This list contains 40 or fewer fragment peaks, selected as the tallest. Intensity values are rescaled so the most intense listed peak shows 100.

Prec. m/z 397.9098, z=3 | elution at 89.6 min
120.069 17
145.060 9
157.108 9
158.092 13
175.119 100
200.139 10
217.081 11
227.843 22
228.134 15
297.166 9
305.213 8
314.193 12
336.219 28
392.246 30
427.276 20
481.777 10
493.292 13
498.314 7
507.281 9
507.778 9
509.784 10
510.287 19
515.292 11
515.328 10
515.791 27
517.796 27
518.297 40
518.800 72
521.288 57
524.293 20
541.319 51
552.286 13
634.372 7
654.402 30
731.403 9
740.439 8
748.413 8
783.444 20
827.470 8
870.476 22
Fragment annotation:
175.119,y1 +R
336.219,y5++
392.246,b1 +[+304.2071]-S
521.288,b2 +E
634.372,b3 +L
748.413,b4 +N
157.108,y1-H2O
158.092,y1-NH3
314.193,y2-NH3
427.276,y3-NH3
541.319,y4-NH3
654.402,y5-NH3
783.444,y6-NH3
493.292,a2
200.139,LN-CO internal
228.134,LN internal
305.213,tag ion
Putative peptide: [+304.2071]-SELNLRR
Conf.: very strong, 99%
Chemical formula: C44[13C]7H91N15[15N]2O15; Error: +1.6 ppm; Share of listed intensity explained: 52%; Bond coverage: 5 of 6; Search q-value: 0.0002; Protein's organism: Homo sapiens

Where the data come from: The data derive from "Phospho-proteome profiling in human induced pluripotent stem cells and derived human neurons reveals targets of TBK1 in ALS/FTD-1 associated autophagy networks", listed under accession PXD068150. Species: Homo sapiens. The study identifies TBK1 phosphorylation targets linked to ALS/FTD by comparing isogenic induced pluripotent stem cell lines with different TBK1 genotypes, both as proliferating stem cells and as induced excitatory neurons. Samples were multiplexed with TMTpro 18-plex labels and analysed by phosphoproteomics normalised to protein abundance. Conditions of this sample: method: TMTpro 18-plex, Orbitrap HCD MS2. The protease here was trypsin. Spectra were acquired by HCD fragmentation.